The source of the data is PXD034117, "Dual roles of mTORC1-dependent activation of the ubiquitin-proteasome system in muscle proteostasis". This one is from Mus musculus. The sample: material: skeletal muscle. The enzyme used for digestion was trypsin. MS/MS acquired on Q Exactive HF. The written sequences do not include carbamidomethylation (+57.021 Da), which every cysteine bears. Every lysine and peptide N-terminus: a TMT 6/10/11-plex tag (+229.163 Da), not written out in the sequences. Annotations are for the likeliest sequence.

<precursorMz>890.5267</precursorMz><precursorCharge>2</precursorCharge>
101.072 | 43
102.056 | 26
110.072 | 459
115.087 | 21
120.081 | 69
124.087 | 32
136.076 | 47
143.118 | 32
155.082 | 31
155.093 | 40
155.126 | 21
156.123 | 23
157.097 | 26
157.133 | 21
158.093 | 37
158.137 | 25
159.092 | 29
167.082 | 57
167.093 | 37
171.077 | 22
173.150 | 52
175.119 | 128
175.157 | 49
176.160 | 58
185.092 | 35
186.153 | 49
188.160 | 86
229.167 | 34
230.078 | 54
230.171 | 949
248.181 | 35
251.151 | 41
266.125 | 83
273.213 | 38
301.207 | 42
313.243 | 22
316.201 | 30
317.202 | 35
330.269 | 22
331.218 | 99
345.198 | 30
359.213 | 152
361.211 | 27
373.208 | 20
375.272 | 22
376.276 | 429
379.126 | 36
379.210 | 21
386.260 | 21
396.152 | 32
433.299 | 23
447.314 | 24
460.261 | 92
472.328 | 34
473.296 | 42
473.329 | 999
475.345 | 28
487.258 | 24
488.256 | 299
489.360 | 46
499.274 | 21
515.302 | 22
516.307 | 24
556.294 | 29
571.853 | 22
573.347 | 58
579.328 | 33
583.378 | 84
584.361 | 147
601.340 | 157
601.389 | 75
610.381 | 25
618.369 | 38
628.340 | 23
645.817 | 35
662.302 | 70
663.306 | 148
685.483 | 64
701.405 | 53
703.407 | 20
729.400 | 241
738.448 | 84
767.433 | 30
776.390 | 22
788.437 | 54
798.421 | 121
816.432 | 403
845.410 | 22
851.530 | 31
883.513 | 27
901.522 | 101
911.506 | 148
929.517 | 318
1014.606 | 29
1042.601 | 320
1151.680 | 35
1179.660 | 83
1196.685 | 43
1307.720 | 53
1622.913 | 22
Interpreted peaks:
| m/z | ion |
|---|---|
| 376.276 | y1 |
| 473.329 | y2 |
| 601.389 | y3 |
| 738.448 | y4 |
| 851.530 | y5 |
| 359.213 | b1 |
| 488.256 | b2 |
| 601.340 | b3 |
| 729.400 | b4 |
| 816.432 | b5 |
| 929.517 | b6 |
| 1042.601 | b7 |
| 1179.660 | b8 |
| 1307.720 | b9 |
| 583.378 | y3-H2O |
| 584.361 | y3-NH3 |
| 798.421 | b5-H2O |
| 911.506 | b6-H2O |
| 331.218 | a1 |
| 460.261 | a2 |
| 573.347 | a3 |
| 701.405 | a4 |
| 788.437 | a5 |
| 901.522 | a6 |
| 1014.606 | a7 |
| 251.151 | internal LH |
| 266.125 | internal HQ |
| 379.210 | internal LHQ |
| 101.072 | immonium Q |
| 102.056 | immonium E |
| 110.072 | immonium H |
| 230.171 | whole tag |
Candidate sequences:
1. EELQSLLHQPK, 0.99
Modified residues: only the fixed ones
Precursor mass error: +5.2 ppm
Bond coverage: 10 of 10
Protein's organism: Mus musculus